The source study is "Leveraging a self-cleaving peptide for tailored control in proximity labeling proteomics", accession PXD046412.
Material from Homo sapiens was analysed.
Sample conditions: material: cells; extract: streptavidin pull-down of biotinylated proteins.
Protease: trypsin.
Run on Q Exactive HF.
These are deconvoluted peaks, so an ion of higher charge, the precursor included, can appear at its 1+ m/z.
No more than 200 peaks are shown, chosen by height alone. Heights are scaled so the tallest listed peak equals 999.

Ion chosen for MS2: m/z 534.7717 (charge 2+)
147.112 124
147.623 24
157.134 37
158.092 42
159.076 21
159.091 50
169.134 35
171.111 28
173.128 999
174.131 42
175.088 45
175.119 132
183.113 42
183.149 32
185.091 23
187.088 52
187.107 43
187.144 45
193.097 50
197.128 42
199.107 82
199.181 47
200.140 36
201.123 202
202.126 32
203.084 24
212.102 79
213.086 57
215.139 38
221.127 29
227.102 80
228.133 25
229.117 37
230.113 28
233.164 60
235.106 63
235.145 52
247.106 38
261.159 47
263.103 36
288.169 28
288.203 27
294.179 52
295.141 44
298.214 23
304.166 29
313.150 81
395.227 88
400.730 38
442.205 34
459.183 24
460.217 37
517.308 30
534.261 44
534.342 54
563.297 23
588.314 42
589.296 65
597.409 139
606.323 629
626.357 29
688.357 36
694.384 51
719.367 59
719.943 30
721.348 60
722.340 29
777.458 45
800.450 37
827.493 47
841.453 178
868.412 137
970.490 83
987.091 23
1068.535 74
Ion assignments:
y_1+ 147.112
a_2+ 173.128
a_2+ 13C 174.131
b_2-H2O+ 183.113
internal DP-CO 185.091
b_2+ 201.123
b_2+ 13C 202.126
internal PN 212.102
internal DP 213.086
internal IF-CO 233.164
internal FD-CO 235.106
internal IF 261.159
internal FD 263.103
y_2+ 294.179
internal PNT-H2O 295.141
internal PNT 313.150
y_3+ 395.227
internal PNTF 460.217
y_5-H2O+ 588.314
y_5-NH3+ 589.296
y_5+ 606.323
y_6+ 721.348
y_7+ 868.412
parent+ 1068.535
Best candidate: SIFDPNTFK
Estimated confidence: firm
Lower-ranked matches: n/a
Mass error: +0.1 ppm | Intensity explained: 57% | Species: Homo sapiens